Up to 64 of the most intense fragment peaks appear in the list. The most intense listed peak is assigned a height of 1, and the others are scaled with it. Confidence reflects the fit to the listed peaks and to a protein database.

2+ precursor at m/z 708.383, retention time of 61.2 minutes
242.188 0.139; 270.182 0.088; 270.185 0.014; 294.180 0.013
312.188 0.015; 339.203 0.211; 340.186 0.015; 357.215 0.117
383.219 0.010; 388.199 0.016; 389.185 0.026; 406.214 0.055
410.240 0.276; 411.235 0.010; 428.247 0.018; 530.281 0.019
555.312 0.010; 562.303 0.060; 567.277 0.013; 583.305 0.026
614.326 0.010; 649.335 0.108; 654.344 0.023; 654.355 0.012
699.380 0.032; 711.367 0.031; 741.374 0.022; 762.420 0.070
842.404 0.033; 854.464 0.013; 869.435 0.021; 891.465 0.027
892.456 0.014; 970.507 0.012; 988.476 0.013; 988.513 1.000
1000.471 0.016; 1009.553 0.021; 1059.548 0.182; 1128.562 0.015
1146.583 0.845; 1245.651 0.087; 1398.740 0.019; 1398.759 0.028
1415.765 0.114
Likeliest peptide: [+57.0215]-IVSAPELSGVQMK
P(correct): 80%
Annotation: y3 406.21, y5 562.30, y6 649.34, y7 762.42, y8 891.47, y9 988.51, y10 1059.55, y10^2 530.28, y11 1146.58, y12 1245.65, b2 270.18, b3 357.22, b4 428.25, b6 654.34, b8 854.46, y3-NH3 389.19, y9-H2O 970.51, y11-H2O 1128.56, y12-H2O^2 614.33, b3-H2O 339.20, b4-H2O 410.24, a2 242.19, precursor-H2O^2 699.38, precursor 1415.77, PEL internal 340.19

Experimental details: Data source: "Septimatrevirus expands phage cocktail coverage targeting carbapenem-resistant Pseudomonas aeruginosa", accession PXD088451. Septimatrevirus and Pbunavirus phages were isolated and characterized for host range against carbapenem-resistant Pseudomonas aeruginosa, cytotoxicity and cocktail stability. Proteomics was used to characterize a purified phage preparation (virion proteins); a single run is deposited. Proteins were proteolysed with trypsin. Spectrometer: timsTOF HT.